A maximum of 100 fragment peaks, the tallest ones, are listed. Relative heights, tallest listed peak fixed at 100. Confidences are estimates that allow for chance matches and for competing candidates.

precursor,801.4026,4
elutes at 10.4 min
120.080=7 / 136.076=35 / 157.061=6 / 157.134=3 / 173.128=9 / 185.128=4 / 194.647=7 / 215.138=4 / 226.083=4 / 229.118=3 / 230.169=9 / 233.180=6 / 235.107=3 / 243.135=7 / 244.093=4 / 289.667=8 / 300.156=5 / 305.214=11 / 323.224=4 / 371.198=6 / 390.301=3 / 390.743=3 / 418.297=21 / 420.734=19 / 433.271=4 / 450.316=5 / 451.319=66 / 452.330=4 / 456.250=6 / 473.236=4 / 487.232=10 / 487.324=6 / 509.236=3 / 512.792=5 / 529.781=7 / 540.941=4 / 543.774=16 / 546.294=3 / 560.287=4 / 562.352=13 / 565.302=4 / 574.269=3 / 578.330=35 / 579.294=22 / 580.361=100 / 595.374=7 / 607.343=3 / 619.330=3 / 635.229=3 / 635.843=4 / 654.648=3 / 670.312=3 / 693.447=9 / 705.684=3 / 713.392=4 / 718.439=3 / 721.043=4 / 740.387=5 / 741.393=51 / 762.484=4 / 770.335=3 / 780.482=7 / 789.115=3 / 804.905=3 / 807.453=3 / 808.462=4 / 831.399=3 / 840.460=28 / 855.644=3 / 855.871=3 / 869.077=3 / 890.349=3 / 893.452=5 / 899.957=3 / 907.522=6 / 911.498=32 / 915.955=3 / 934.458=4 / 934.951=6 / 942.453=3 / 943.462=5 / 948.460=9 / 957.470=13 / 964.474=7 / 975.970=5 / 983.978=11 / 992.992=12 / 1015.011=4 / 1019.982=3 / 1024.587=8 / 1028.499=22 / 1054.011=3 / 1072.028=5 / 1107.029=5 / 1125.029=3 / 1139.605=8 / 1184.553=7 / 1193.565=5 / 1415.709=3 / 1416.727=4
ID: (tmtpro)-LC(cam)YVALDFEQEM(ox)ATVASSSSLEK(tmtpro)
Confidence: 90%
Molecular formula: C127[13C]14H226N28[15N]4O47S2; Share of listed intensity explained: 52%; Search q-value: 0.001; Precursor neutral mass: 3201.581 Da
Interpreted peaks:
mz,ion
120.080,immonium F
136.076,immonium Y
157.134,int AL-CO
185.128,int AL
215.138,int LE-CO
229.118,int LD
243.135,int LE
300.156,int ALD
305.214,tag ion
390.301,a1
390.743,y4^2
418.297,b1
451.319,y1
562.352,y2-H2O
578.330,b2
580.361,y2
693.447,y3
713.392,a3
741.393,b3
780.482,y4
840.460,b4
911.498,b5
1024.587,b6
1139.605,b7
1415.709,b9

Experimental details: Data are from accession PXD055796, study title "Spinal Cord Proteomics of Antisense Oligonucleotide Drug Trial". The sample was prepared from Homo sapiens. Experimental condition: run type: fraction series; material: spinal cord tissue; extract: high-pH reversed-phase peptide fraction; fraction: 87. The proteins underwent trypsin digestion. Tandem mass spectra were obtained on Orbitrap Astral by means of HCD fragmentation.